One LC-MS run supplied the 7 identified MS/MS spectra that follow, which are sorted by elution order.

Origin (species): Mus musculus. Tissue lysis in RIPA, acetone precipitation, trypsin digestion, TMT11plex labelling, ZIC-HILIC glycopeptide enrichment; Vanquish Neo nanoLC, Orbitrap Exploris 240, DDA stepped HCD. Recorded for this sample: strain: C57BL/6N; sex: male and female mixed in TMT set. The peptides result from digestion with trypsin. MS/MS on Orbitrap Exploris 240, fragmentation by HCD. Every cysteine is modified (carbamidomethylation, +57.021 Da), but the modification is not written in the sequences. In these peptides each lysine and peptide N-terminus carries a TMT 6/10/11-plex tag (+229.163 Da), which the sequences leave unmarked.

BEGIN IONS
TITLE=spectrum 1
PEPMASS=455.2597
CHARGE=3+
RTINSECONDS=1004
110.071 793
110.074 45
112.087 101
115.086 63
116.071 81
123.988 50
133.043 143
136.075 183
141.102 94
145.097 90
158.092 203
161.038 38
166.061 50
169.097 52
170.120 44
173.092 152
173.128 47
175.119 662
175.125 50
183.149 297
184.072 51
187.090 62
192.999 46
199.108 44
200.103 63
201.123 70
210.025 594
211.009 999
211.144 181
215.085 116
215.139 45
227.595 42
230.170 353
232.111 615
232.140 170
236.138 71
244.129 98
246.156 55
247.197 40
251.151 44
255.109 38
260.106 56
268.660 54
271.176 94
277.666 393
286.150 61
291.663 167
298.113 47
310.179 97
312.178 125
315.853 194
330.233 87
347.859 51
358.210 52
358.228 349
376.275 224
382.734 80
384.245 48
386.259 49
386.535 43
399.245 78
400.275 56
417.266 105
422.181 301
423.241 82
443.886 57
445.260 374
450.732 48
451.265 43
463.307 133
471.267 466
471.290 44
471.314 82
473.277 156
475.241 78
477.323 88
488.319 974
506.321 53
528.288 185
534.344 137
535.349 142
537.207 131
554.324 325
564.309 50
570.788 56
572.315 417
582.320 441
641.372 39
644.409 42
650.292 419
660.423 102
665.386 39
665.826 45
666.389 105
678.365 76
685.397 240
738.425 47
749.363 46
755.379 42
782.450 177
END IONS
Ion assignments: 175.119 = y(1)+, 471.267 = y(4)+, 236.138 = y(4)++, 572.315 = y(5)+, 685.397 = y(6)+, 782.450 = y(7)+, 358.228 = b(1)+, 445.260 = b(2)+, 582.320 = b(3)+, 291.663 = b(3)++, 158.092 = y(1)-NH3+, 286.150 = y(2)-NH3+, 564.309 = b(3)-H2O+, 330.233 = a(1)+, 417.266 = a(2)+, 554.324 = a(3)+, 110.071 = Imm-H, 112.087 = Imm-R-NH3, 230.170 = tag ion
Match: QSHPLTPAQR 99%
Formula: C56[13C]4H99N18[15N]O17

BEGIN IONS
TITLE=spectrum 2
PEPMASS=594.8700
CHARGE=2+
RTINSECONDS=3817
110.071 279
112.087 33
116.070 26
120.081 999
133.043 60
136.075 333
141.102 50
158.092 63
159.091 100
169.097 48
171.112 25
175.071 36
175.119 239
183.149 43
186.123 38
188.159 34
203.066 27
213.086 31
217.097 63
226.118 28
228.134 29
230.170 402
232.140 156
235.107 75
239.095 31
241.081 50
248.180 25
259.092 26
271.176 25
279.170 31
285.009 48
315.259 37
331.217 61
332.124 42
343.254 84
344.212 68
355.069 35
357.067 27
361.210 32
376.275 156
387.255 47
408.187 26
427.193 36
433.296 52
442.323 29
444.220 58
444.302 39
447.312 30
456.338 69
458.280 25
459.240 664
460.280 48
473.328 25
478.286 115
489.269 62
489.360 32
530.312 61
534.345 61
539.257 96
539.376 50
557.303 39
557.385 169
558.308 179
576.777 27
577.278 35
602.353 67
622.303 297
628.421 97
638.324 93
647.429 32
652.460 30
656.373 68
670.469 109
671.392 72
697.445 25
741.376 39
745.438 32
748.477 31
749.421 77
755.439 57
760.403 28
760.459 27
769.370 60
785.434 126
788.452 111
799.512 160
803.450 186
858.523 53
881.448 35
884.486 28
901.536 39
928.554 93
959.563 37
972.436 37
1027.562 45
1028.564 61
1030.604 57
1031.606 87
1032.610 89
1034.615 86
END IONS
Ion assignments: 175.119 = y(1)+, 745.438 = y(6)+, 858.523 = y(7)+, 331.217 = b(1)+, 444.302 = b(2)+, 557.385 = b(3)+, 628.421 = b(4)+, 788.452 = b(5)+, 901.536 = b(6)+, 158.092 = y(1)-NH3+, 271.176 = y(2)-NH3+, 539.376 = b(3)-H2O+, 760.459 = a(5)+, 112.087 = Imm-R-NH3, 133.043 = Imm-C(cam), 230.170 = tag ion
Match: TILACILR 90%
Formula: C50[13C]4H98N13[15N]O13S

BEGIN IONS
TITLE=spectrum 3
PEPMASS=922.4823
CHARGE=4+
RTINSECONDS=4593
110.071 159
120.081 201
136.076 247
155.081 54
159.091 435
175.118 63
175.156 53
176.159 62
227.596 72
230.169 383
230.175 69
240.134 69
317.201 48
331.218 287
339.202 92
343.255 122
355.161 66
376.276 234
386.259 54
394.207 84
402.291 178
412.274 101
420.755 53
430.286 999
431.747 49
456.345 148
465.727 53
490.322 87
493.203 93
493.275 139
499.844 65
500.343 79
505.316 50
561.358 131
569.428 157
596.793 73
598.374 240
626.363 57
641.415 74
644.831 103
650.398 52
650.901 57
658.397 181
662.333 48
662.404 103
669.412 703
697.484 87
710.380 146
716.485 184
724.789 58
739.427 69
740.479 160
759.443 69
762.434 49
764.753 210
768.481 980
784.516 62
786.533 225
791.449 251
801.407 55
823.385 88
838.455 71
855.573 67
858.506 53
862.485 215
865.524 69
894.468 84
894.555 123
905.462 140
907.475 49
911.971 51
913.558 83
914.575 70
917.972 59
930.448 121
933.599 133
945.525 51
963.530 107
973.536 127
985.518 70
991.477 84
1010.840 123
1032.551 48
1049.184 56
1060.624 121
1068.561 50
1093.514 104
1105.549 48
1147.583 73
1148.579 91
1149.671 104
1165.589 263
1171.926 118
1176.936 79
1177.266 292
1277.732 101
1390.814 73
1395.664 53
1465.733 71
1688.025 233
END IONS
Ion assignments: 376.276 = y(1)+, 716.485 = y(5)+, 739.427 = y(9)++, 764.753 = y(15)+++, 905.462 = y(18)+++, 317.201 = b(1)+, 430.286 = b(2)+, 658.397 = b(4)+, 759.443 = b(5)+, 858.506 = b(6)+, 973.536 = b(7)+, 1395.664 = b(10)+, 412.274 = b(2)-H2O+, 402.291 = a(2)+, 917.972 = precursor-H2O++++, 120.081 = Imm-F, 159.091 = Imm-W, 230.169 = tag ion
Match: SLLDTVDFCDTWERLEECKDAGLVK 90%
Formula: C153[13C]12H263N36[15N]3O51S2

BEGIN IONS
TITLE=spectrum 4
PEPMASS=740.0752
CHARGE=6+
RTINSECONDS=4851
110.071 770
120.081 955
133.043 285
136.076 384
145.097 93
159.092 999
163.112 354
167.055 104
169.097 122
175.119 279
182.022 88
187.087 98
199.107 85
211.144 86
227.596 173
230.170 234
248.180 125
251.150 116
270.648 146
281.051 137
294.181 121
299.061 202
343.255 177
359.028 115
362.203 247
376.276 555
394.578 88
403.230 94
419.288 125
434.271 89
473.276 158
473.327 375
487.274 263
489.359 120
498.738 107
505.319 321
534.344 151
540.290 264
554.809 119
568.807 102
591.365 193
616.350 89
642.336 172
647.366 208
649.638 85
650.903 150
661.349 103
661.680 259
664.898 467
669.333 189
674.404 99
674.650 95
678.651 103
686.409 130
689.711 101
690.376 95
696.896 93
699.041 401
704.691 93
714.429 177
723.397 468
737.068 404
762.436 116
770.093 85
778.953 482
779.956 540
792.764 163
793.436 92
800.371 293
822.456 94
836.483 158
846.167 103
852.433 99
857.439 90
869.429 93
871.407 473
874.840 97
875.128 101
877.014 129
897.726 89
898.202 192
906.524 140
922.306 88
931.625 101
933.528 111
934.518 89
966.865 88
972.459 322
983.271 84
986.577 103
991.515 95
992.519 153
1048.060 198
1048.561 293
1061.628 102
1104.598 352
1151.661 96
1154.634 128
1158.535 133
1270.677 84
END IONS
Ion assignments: 376.276 = y(1)+, 505.319 = y(2)+, 933.528 = y(6)+, 642.336 = y(32)^6, 419.288 = b(3)++, 534.344 = b(5)++, 591.365 = b(6)++, 394.578 = b(6)+++, 664.898 = b(7)++, 714.429 = b(8)++, 778.953 = b(9)++, 877.014 = b(11)++, 616.350 = y(3)-NH3+, 737.068 = precursor-H2O^6, 110.071 = Imm-H, 120.081 = Imm-F, 136.076 = Imm-Y, 230.170 = tag ion
Match: KLHMVNFVEPVGLNYSMFIPTLLNQGTTAQQEK 85%; none of these 15%
Formula: C193[13C]12H327N46[15N]3O55S2

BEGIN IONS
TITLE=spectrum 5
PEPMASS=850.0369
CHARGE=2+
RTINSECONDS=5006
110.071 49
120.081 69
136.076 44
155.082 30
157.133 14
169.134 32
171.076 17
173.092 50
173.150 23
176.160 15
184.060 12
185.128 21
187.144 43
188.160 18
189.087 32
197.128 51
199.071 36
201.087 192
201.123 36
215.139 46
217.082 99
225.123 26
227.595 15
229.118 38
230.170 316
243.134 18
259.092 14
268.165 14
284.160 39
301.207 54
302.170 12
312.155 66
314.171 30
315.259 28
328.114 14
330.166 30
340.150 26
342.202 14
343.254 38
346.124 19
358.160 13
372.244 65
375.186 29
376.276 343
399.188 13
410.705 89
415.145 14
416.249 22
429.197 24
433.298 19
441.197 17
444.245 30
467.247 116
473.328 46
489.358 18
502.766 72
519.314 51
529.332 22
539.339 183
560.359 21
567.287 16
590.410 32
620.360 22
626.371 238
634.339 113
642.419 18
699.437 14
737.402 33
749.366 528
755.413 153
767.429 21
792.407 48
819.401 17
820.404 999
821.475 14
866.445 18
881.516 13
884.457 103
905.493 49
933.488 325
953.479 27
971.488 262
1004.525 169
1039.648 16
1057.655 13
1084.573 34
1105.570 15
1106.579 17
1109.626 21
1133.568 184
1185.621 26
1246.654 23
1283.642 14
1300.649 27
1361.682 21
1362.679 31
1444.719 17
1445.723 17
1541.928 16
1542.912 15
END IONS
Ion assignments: 376.276 = y(1)+, 433.298 = y(2)+, 1057.655 = y(8)+, 416.249 = b(1)+, 529.332 = b(2)+, 642.419 = b(3)+, 699.437 = b(4)+, 1039.648 = b(7)+, 230.170 = tag ion
Match: WLLGLLNVQGK 90%
Formula: C75[13C]8H137N17[15N]2O18
Probably co-isolated: AAFDDAIAELDTLSEESYK, 3+, precursor 849.44. Ions: 372.244 = b(2)+, 519.314 = b(3)+, 539.339 = y(2)+, 626.371 = y(3)+, 634.339 = b(4)+, 749.366 = b(5)+, 755.413 = y(4)+, 820.404 = b(6)+, 884.457 = y(5)+, 933.488 = b(7)+, 971.488 = y(6)+, 1004.525 = b(8)+, 1084.573 = y(7)+, 1133.568 = b(9)+, 1185.621 = y(8)+, 1246.654 = b(10)+, 1300.649 = y(9)+, 1361.682 = b(11)+

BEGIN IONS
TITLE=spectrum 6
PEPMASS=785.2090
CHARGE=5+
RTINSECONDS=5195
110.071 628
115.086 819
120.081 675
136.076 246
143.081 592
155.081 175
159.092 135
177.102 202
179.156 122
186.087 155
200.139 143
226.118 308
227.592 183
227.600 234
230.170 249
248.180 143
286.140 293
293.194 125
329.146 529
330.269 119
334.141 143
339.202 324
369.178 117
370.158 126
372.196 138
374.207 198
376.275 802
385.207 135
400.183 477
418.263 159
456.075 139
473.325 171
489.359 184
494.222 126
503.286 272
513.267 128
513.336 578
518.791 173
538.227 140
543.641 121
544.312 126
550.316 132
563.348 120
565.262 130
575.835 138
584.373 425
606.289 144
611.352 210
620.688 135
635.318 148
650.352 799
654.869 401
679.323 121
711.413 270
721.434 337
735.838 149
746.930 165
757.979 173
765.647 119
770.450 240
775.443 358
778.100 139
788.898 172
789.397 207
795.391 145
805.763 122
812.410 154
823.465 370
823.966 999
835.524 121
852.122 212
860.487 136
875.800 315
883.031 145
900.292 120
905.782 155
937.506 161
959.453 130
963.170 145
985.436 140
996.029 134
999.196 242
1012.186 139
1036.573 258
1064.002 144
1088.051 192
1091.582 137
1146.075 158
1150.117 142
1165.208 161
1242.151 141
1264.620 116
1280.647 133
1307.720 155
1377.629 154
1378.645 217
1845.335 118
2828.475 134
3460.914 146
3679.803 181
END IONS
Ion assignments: 376.275 = y(1)+, 770.450 = y(4)+, 1091.582 = y(7)+, 788.898 = y(11)++, 1088.051 = y(17)++, 503.286 = b(3)+, 650.352 = b(4)+, 860.487 = b(6)+, 110.071 = Imm-H, 120.081 = Imm-F, 136.076 = Imm-Y, 159.092 = Imm-W, 230.170 = tag ion, 789.397 = y(11)++ 13C
Match: AAMFPLQVLGFEVDAVNSVQFSNHTGYAHWK 85%; none of these 15%
Formula: C176[13C]8H271N43[15N]2O48S

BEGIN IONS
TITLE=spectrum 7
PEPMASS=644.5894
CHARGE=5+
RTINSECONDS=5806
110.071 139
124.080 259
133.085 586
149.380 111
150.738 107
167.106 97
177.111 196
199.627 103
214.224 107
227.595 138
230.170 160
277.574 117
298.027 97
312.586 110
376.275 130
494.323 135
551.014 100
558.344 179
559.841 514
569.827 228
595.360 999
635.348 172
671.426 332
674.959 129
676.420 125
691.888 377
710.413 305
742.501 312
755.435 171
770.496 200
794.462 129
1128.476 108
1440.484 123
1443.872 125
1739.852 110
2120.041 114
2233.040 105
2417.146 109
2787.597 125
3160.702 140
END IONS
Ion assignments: 376.275 = y(1)+, 742.501 = y(5)+, 676.420 = y(10)++, 558.344 = b(3)+, 671.426 = b(4)+, 770.496 = b(5)+, 110.071 = Imm-H, 230.170 = tag ion
Match: LQSLVESQDLVISLLPYVLHPVVAK 90%
Formula: C145[13C]8H254N32[15N]2O40